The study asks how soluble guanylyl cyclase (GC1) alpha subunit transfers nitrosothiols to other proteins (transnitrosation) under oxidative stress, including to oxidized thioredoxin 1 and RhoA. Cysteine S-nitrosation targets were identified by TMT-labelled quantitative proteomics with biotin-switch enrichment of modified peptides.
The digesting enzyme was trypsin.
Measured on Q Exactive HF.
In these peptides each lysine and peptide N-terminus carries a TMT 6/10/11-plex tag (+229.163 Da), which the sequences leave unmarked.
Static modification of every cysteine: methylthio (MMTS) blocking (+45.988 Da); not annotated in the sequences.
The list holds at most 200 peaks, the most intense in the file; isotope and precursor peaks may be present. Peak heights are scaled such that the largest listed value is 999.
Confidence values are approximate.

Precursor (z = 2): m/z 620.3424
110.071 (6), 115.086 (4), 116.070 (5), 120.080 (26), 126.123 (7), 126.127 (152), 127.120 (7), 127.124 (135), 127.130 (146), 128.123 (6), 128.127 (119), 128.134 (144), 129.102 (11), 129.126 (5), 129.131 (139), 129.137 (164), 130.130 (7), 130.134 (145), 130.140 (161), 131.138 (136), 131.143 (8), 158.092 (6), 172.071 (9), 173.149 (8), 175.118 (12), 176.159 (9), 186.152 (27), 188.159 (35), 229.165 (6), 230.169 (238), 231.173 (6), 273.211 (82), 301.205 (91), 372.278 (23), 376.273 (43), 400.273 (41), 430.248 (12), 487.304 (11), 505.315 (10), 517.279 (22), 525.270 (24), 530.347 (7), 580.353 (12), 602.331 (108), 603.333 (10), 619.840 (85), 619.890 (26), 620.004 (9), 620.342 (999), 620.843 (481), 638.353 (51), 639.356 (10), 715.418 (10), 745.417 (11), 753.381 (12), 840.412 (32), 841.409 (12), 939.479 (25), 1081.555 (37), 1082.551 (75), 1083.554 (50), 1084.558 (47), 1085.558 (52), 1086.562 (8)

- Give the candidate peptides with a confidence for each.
  AVSDICK
Certainty: 0.99
Other candidates: none found

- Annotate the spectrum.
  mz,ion
126.123,tag reporter
126.127,tag reporter
127.120,tag reporter
127.124,tag reporter
127.130,tag reporter
128.123,tag reporter
128.127,tag reporter
128.134,tag reporter
129.126,tag reporter
129.131,tag reporter
129.137,tag reporter
130.130,tag reporter
130.134,tag reporter
130.140,tag reporter
131.138,tag reporter
131.143,tag reporter
230.169,intact tag
231.173,intact tag 13C
273.211,a1
301.205,b1
372.278,a2
376.273,y1
400.273,b2
487.304,b3
525.270,y2
602.331,b4
603.333,b4 13C
620.342,precursor++
620.843,precursor++ 13C
638.353,y3
639.356,y3 13C
715.418,b5
753.381,y4
840.412,y5
841.409,y5 13C
939.479,y6

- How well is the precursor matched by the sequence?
  Calculation gives m/z 620.3457, hence an error of -5.3 ppm.

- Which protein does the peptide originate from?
  Fermitin family homolog 2 (Fermt2, Q8CIB5, Mus musculus), residues 122 to 128; number of other genes with the same peptide: 1.

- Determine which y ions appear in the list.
  y1, y2, y3, y4, y5 and y6.